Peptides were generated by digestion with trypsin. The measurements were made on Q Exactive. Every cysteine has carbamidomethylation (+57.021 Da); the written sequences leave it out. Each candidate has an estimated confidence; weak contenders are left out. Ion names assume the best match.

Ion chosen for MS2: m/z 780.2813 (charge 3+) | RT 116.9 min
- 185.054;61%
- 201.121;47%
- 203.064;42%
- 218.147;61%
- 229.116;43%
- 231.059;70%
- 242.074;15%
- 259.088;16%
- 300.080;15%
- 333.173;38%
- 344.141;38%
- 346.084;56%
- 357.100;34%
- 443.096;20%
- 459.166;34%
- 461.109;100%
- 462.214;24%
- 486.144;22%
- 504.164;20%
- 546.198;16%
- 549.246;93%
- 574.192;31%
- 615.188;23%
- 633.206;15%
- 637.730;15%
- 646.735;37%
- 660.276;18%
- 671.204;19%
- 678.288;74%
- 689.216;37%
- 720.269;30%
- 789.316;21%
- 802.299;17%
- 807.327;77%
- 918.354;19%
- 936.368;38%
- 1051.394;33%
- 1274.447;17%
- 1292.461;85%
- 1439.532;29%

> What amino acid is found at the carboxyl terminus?
K (lysine).

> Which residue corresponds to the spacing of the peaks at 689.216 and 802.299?
A gap of 113.083 fits leucine or isoleucine (L/I), residue mass 113.084.

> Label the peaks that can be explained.
218.147 is y2 +AK | 333.173 is y3 +D | 462.214 is y4 +E | 549.246 is y5 +S | 678.288 is y6 +E | 807.327 is y7 +E | 936.368 is y8 +E | 1051.394 is y9 +D | 231.059 is b2 +DD | 346.084 is b3 +D | 461.109 is b4 +D | 574.192 is b5 +I | 689.216 is b6 +D | 802.299 is b7 +L | 201.121 is y2-NH3 | 660.276 is y6-H2O | 789.316 is y7-H2O | 918.354 is y8-H2O | 1292.461 is y12-H3PO4 | 646.735 is y12-H3PO4++ | 1439.532 is y13-H3PO4 | 720.269 is y13-H3PO4++ | 443.096 is b4-H2O | 671.204 is b6-H2O | 203.064 is a2 | 546.198 is a5 | 229.116 is internal DI | 259.088 is internal EE | 344.141 is internal DDI | 459.166 is internal DDDI

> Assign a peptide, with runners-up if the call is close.
DDDDIDLFGS[+79.9663]DDEEESEDAK
P(correct): 0.99

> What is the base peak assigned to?
The peak at m/z 461.109 is assigned to b4, which represents the first 4 residues (DDDD), charge 1+.

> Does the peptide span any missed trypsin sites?
Missed sites: 0.

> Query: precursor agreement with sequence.
The m/z should be 780.2796 in theory, so the error is +2.2 ppm.